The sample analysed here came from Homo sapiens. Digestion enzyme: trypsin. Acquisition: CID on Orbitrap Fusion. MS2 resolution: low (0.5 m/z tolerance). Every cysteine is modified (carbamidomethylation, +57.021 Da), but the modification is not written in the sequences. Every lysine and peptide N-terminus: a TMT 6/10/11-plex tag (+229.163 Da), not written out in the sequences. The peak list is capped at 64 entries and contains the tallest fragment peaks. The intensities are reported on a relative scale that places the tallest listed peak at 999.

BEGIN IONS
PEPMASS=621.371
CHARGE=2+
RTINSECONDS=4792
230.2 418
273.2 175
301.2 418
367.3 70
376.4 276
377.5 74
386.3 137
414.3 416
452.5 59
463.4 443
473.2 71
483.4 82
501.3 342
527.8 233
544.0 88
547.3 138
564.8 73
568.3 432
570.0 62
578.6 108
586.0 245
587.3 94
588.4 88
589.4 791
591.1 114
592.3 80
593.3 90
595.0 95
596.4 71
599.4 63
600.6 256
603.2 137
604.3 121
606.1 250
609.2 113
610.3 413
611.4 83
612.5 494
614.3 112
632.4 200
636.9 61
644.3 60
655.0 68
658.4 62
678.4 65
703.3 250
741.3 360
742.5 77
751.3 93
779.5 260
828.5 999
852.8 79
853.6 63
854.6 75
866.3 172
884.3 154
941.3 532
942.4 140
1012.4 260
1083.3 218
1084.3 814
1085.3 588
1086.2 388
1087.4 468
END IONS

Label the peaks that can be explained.
a1 at 273.2, b1 at 301.2, y1 at 376.4, y1 13C at 377.5, a2 at 386.3, b2 at 414.3, y2 at 463.4, a3 at 473.2, b3-H2O at 483.4, b3 at 501.3, y3-H2O at 592.3, y3-NH3 at 593.3, y3 at 610.3, y3 13C at 611.4, parent-H2O++ at 612.5, b4-H2O at 614.3, b4 at 632.4, y4 at 741.3, b5 at 779.5, y5 at 828.5

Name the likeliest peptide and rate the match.
ALSMFSK (99%)

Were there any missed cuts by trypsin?
Missed cleavages: none.